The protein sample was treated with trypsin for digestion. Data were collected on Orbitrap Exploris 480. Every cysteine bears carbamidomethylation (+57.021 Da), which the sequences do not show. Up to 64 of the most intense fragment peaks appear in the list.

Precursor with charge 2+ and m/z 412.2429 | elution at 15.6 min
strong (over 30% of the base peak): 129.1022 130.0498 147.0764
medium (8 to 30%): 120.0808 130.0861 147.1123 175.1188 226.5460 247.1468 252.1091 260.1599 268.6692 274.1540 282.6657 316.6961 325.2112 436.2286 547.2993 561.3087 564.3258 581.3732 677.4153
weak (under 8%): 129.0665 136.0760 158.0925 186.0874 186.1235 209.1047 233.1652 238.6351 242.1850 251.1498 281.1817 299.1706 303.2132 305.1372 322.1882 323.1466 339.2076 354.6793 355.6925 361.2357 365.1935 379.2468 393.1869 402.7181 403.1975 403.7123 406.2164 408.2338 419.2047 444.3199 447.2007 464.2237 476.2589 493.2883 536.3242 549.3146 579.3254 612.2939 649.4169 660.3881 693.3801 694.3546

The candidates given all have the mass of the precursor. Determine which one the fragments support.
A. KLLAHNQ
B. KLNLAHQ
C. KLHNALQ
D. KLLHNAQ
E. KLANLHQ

Candidate C, KLHNALQ. Match counts for b and y ions: 4 for A, 4 for B, 10 for C, 4 for D and 4 for E.

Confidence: 90%
Assignments: y(1) 147.0764 | y(2) 260.1599 | b(2) 242.1850 | b(3) 379.2468 | b(4) 493.2883 | b(4)++ 247.1468 | b(5) 564.3258 | b(5)++ 282.6657 | b(6) 677.4153 | b(6)++ 339.2076 | y(1)-H2O 129.0665 | y(1)-NH3 130.0498 | b(3)-H2O 361.2357 | b(4)-NH3 476.2589 | b(4)-NH3++ 238.6351 | b(5)-NH3 547.2993 | b(5)-NH3++ 274.1540 | b(6)-NH3 660.3881 | a(6) 649.4169 | internal NA-CO 158.0925 | internal NA 186.0874 | internal LH 251.1498 | internal HN 252.1091 | internal NAL 299.1706 | internal HNA 323.1466 | internal LHN 365.1935 | internal LHNA 436.2286